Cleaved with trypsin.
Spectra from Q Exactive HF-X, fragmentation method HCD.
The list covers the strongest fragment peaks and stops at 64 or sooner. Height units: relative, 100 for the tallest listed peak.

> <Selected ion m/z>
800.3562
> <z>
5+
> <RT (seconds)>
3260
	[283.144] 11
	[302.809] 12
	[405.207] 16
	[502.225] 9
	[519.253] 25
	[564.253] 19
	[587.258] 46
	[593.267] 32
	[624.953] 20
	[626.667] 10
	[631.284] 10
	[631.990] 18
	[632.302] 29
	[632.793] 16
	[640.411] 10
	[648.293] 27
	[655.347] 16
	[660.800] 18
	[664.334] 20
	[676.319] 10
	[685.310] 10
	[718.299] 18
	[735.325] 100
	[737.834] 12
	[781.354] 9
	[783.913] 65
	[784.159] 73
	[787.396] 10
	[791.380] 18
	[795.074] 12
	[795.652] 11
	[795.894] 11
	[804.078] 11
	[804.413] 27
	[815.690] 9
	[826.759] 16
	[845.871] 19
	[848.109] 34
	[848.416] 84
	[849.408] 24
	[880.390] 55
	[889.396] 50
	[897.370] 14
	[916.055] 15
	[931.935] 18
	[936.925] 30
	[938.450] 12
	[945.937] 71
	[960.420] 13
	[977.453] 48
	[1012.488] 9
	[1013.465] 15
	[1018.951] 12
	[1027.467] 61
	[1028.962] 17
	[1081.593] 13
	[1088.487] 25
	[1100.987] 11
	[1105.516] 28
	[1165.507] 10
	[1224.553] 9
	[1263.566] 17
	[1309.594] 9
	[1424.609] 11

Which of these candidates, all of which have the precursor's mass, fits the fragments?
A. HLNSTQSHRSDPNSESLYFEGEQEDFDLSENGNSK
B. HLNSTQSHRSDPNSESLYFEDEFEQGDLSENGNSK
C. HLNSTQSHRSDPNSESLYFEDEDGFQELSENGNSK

C, HLNSTQSHRSDPNSESLYFEDEDGFQELSENGNSK.

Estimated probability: 99%
Assignments:
405.207 y4
502.225 y5-NH3
519.253 y5
564.253 b15(3+)
593.267 b16(3+)
632.302 b11(2+)
648.293 y6
685.310 b18(3+)
718.299 y7-NH3
735.325 y7
737.834 b13(2+)
781.354 b14(2+)
815.690 b21(3+)
845.871 b15(2+)
848.416 y8
880.390 b16-H2O(2+)
889.396 b16(2+)
916.055 b24(3+)
936.925 b17-H2O(2+)
945.937 b17(2+)
960.420 y9-NH3
977.453 y9
1018.951 b18-NH3(2+)
1027.467 b18(2+)
1088.487 b28(3+)
1100.987 b19(2+)
1105.516 y10
1165.507 b20(2+)
1263.566 b11
1309.594 y12
1424.609 y13